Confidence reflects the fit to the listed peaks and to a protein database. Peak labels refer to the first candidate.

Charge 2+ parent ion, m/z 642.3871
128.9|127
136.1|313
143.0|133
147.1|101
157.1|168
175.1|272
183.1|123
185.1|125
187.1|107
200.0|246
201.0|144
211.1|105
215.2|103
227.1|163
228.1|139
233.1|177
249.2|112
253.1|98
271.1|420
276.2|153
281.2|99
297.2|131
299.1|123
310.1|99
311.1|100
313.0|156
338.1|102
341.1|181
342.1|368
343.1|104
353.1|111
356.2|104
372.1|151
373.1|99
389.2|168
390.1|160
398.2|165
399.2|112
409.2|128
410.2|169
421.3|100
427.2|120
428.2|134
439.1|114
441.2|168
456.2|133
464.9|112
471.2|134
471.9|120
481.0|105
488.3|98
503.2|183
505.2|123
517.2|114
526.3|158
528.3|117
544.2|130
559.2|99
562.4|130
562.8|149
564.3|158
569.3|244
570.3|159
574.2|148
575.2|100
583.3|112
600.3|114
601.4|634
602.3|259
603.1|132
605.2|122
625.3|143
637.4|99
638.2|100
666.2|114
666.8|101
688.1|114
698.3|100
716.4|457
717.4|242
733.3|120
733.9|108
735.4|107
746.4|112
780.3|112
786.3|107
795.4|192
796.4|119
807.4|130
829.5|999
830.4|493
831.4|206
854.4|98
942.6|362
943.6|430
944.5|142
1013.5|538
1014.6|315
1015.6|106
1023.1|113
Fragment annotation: {"y1+": 175.1, "y2+": 276.2, "y3+": 389.2, "y4+": 488.3, "y5+": 601.4, "y6+": 716.4, "y7+": 829.5, "y8+": 942.6, "y8++": 471.9, "y9+": 1013.5, "b2+": 143.0, "b3+": 271.1, "b4+": 342.1, "b3-H2O+": 253.1, "y5+ isotope": 602.3, "y6+ isotope": 717.4, "y7+ isotope": 830.4, "y9+ isotope": 1014.6}
Sequence: AAQAILDLVLTR
Posterior probability: 0.99
Could also be: none close
Theoretical neutral mass: 1282.7609 Da
Mass error: -1.0 ppm
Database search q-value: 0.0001
Protein: Lipid-A-disaccharide synthase (lpxB, Q10Z99)
Protein positions: 394-405
Protein's organism: Trichodesmium erythraeum
Precursor neutral mass: 1282.760 Da
Order not shown by the fragments: none

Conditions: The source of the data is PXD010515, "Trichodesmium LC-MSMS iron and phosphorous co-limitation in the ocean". Species: Trichodesmium erythraeum IMS101. The sample: strain: IMS101. The proteins had been digested by trypsin. Instrument: Orbitrap Fusion. Fragment tolerance: 0.5 m/z.